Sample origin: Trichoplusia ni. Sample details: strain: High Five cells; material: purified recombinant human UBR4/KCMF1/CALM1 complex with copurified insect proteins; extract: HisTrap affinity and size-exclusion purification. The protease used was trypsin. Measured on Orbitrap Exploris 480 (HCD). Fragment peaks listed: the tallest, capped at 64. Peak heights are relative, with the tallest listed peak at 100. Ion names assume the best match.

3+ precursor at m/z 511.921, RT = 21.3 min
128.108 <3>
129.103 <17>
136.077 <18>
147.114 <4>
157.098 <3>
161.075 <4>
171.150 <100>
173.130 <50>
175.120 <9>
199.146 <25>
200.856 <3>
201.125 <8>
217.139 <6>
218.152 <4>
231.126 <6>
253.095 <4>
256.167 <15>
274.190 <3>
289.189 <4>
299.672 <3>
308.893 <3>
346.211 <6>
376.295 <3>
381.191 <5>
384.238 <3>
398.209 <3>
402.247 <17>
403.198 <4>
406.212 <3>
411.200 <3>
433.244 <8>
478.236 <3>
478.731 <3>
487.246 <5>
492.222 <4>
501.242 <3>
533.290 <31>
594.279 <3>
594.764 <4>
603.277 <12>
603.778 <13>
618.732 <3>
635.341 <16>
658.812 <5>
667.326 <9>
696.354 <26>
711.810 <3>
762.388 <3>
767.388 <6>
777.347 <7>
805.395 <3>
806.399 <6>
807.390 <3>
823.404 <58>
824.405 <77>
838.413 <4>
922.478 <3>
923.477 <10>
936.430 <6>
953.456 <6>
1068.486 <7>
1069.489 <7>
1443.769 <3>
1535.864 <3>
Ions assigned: 175.120 -> y1; 274.190 -> y2; 402.247 -> y3; 533.290 -> y4; 696.354 -> y5; 953.456 -> y7; 1068.486 -> y8; 603.277 -> y9++; 667.326 -> y10++; 201.125 -> b2; 838.413 -> b7; 501.242 -> b8++; 384.238 -> y3-H2O; 807.390 -> y6-H2O; 936.430 -> y7-NH3; 594.764 -> y9-NH3++; 658.812 -> y10-NH3++; 411.200 -> b7-NH3++; 173.130 -> a2; 767.388 -> precursor++; 381.191 -> internal KHD; 136.077 -> imm(Y); 603.778 -> y9++ isotope; 1069.489 -> y8 isotope
Suggested sequence: TVKHDQEYMQVR, 0.99
PTMs: none
Elemental formula: C65H104N20O21S
Explained intensity: 37%
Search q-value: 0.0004
Source protein: Transmembrane emp24 domain-containing protein 2 (LOC113502958, A0A7E5WIK2)
Residues: 149-160
Residues whose order the peaks leave open: T1-V2, Q6-E7